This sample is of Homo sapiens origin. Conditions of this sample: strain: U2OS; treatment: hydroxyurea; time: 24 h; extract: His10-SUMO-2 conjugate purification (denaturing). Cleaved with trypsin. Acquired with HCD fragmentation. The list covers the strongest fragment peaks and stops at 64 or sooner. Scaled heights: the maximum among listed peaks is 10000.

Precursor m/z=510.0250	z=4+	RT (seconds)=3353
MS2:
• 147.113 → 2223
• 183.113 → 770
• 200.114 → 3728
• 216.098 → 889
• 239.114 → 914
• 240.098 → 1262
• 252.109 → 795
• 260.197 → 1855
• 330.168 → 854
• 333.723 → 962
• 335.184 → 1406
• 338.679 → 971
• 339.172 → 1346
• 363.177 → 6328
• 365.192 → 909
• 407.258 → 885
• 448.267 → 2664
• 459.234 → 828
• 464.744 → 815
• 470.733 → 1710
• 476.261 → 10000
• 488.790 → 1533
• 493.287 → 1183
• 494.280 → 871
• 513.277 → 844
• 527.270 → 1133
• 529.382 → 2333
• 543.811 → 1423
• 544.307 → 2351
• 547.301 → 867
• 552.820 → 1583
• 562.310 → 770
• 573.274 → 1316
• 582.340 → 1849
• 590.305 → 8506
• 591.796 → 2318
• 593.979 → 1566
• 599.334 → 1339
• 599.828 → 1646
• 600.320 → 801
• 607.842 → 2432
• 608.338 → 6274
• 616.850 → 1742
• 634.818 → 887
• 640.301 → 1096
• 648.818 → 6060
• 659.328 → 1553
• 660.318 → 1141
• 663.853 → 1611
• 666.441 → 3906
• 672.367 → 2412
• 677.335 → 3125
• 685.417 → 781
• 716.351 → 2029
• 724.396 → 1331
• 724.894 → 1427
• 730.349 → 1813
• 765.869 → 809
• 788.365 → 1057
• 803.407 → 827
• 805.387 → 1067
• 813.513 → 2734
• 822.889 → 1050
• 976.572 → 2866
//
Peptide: (+43.01)-RYLNSQQQYFHRLLK, near certain
PTMs: carbamylation on the N-terminus
Monoisotopic mass: 2036.0704 Da
Precursor mass error: +0.2 ppm
Intensity explained: 64%
Bonds covered: 13 of 14
Source protein: Nuclear factor related to kappa-B-binding protein (NFRKB, Q6P4R8)
Position in protein: 134-148
Species: Homo sapiens
Precursor neutral mass: 2036.071 Da
Ion assignments: 476.261 [b3], 590.305 [b4], 363.177 [b2], 608.338 [y9-NH3 2+], 666.441 [y5], 200.114 [b1], 677.335 [b5], 976.572 [y7], 813.513 [y6], 448.267 [a3], 672.367 [y10-NH3 2+], 544.307 [y8-NH3 2+], 529.382 [y4], 147.113 [y1], 260.197 [y2], 616.850 [y9 2+], 552.820 [y8 2+], 659.328 [b5-H2O], 488.790 [y7 2+], 724.894 [y11 2+ iso1], 335.184 [a2], 339.172 [b5 2+], 724.396 [y11 2+], 573.274 [b4-NH3], 788.365 [b6-NH3], 333.723 [y5 2+], 216.098 [int SQ], 407.258 [y6 2+], 330.168 [b5-H2O 2+], 459.234 [b3-NH3], 562.310 [a4]